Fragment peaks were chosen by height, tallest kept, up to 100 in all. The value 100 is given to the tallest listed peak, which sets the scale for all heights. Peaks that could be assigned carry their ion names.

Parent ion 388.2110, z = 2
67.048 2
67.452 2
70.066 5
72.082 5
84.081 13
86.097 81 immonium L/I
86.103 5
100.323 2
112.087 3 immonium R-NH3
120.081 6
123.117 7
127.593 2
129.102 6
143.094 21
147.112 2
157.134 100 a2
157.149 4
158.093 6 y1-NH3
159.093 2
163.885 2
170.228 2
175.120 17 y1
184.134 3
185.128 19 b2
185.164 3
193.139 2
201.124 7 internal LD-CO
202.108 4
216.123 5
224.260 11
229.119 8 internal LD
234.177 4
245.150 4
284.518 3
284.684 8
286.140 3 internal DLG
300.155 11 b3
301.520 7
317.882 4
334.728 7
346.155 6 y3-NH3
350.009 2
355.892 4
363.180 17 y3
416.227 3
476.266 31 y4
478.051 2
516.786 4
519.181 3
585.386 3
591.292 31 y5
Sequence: ALDLGMR
Conf.: 85%
Next best: none of these - 15%
Modifications: none | Elemental formula: C32H58N10O10S | Calculated mass: 774.4058 Da | Cleavages seen: 4 of 6

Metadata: The origin of the sample is Streptomyces peucetius subsp. caesius. Proteins were digested with trypsin. The instrument was Q Exactive HF, and the fragmentation method was HCD.